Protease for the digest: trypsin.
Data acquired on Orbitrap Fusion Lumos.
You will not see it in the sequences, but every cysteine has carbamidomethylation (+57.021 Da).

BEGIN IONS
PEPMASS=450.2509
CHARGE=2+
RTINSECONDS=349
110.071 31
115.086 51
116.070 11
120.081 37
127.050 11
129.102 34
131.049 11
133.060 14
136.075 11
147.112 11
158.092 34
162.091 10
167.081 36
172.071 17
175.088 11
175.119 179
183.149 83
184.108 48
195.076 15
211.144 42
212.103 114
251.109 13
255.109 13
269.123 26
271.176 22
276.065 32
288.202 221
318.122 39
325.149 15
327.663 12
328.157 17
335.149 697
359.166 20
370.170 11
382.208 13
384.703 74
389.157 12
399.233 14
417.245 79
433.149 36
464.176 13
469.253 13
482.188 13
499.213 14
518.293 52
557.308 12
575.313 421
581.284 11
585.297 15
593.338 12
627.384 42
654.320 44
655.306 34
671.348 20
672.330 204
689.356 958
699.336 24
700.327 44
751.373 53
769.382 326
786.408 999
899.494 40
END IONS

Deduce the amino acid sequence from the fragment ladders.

Taking the precursor at m/z 450.2509 with its charge of 2+, we get a neutral mass of 898.487 Da.

y-ion series, C-terminus onward, starting at 19.018 (water plus a proton):
y1 175.119: +156.101 = R
y2 288.202: +113.083 = L/I
y3 417.245: +129.043 = E
y4 518.293: +101.048 = T
y5 575.313: +57.020 = G
y6 689.356: +114.043 = N
y7 786.408: +97.052 = P
Taking the last y ion from MH+ leaves 113.09 = L/I

Starting from a proton (1.007), the b series reads from the N-terminus:
b2 211.144: +210.137 = maybe L/I + P; order not shown
b4 382.208: +171.064 = maybe G + N; order not shown

With a calculated mass of 898.487 Da, LPNGTELR is the matched peptide. Note that the steps do not separate L from I.

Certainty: 99%
Identified fragments:
y1: 175.119
y2: 288.202
y3: 417.245
y4: 518.293
y5: 575.313
y6: 689.356
y7: 786.408
b2: 211.144
b4: 382.208
y1-NH3: 158.092
y2-NH3: 271.176
y3-H2O: 399.233
y5-H2O: 557.308
y6-H2O: 671.348
y6-NH3: 672.330
y7-NH3: 769.382
y7-H2O++: 384.703
a2: 183.149
prec: 899.494
NG internal: 172.071
PN-CO internal: 184.108
PN internal: 212.103
PNG internal: 269.123
PNGT internal: 370.170
PNGTE internal: 499.213